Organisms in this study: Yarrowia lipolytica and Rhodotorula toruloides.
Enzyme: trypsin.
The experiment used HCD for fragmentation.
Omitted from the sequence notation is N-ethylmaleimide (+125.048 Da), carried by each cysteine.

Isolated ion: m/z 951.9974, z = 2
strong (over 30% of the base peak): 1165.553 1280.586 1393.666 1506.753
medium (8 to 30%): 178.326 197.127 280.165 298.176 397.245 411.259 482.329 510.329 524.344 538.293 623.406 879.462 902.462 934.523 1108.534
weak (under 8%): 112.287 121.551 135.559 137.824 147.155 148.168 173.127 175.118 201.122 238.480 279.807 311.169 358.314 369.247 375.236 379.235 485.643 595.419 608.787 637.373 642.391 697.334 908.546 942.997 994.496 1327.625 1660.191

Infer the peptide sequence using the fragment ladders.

The precursor at m/z 951.9974 with charge 2+ has a neutral mass of 1901.980 Da.

Reading the y ions from the C-terminus, with water plus a proton (19.018) as the start:
y1 175.118: +156.100 = R
y3 375.236: +200.118 = a gap consistent with L/I + S, or T + V
y4 538.293: +163.057 = Y
y5 637.373: +99.080 = V
y 879.462: +242.089 = a gap consistent with N + Q
y 994.496: +115.034 = D
y 1108.534: +114.038 = N
y 1165.553: +57.019 = G
y 1280.586: +115.033 = D
y 1393.666: +113.080 = L/I
y 1506.753: +113.087 = L/I
Last y ion to whole peptide (MH+): 396.23 = a gap that this step does not resolve

The b-ion series, read from the N-terminus, with a start of 1.007 (one proton):
b2 197.127: +196.120 = a gap consistent with P + V
b3 298.176: +101.049 = T
b4 397.245: +99.069 = V
b5 510.329: +113.084 = L/I
b6 623.406: +113.077 = L/I

The steps fix <196.120>TVLLDGND<242.089>VY<200.118>R, where a mass stands for residues that they leave open. Any L could be I.

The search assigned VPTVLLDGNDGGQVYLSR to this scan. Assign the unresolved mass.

VP accounts for the 196.120 gap (calc. 196.121).
GGQ accounts for the 242.089 gap (calc. 242.102).
LS accounts for the 200.118 gap (calc. 200.116).
The peptide's calculated mass is 1901.985 Da.

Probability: 0.99
Labelled peaks:
- internal-TV-CO, 173.127
- y1, 175.118
- b2, 197.127
- internal-TV, 201.122
- b3-H2O, 280.165
- b3, 298.176
- a4, 369.247
- y3, 375.236
- b4-H2O, 379.235
- b4, 397.245
- internal-PTVL, 411.259
- a5, 482.329
- b5, 510.329
- internal-PTVLL, 524.344
- y4, 538.293
- a6, 595.419
- b6, 623.406
- y5, 637.373
- y13²⁺, 697.334
- y8, 879.462
- y17²⁺, 902.462
- precursor-H2O²⁺, 942.997
- y9, 994.496
- y10, 1108.534
- y11, 1165.553
- y12, 1280.586
- y13, 1393.666
- y14, 1506.753